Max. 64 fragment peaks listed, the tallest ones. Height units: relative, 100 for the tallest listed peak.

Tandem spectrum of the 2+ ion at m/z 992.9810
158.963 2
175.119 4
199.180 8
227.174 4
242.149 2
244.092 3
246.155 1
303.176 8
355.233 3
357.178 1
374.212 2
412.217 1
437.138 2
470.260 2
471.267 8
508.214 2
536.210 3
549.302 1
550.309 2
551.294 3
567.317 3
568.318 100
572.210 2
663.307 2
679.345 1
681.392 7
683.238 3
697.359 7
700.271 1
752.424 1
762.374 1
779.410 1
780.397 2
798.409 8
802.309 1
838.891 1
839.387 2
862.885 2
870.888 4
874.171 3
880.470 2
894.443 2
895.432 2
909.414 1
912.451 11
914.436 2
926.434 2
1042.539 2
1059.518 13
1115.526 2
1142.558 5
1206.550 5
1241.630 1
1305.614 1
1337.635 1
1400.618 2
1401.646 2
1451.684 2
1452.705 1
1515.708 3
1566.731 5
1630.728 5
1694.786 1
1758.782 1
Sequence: unassigned

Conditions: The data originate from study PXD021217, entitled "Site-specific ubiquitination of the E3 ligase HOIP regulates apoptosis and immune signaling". Sampled organism(s): Homo sapiens. Sample details: strain: HEK293T; material: cells; extract: GST-linear TUBE pulldown, in-gel tryptic digest. The digest was prepared with trypsin. Run on Q Exactive, fragmented with HCD.